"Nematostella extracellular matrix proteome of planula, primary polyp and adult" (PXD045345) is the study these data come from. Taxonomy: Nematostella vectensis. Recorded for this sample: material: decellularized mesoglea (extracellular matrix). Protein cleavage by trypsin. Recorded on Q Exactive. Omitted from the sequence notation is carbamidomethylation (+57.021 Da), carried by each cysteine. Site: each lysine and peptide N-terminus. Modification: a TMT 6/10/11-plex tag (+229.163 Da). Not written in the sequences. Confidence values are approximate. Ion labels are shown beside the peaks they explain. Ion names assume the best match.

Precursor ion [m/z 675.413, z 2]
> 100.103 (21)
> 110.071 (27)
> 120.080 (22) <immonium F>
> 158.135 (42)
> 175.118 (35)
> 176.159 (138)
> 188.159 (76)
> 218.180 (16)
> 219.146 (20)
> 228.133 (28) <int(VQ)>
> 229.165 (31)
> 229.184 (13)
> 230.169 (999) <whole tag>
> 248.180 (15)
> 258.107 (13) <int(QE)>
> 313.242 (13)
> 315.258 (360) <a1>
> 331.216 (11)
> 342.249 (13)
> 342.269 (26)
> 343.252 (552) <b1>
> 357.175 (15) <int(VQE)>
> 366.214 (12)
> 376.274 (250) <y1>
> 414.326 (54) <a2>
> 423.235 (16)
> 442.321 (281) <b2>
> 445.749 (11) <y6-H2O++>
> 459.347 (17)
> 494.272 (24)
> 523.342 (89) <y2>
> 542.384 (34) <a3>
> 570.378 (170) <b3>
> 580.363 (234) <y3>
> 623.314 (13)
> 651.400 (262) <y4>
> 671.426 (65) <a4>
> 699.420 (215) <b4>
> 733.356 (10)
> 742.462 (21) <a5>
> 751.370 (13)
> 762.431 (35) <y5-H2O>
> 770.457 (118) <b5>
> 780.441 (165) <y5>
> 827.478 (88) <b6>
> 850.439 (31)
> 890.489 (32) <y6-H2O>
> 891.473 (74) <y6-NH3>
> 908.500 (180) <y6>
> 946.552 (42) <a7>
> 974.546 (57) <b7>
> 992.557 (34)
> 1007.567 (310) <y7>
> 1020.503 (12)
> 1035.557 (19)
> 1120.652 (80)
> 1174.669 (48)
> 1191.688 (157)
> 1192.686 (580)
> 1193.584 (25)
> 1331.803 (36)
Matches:
1. IVQEAGFK: 99%
Molecular formula: C57[13C]8H106N12[15N]2O16
Matched intensity: 75%
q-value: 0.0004
Source protein: phosphoenolpyruvate mutase (NEMVEDRAFT_v1g189422, A7SG07)
Location: 21-28
Taxon: Nematostella vectensis
Neutral mass: 1348.811 Da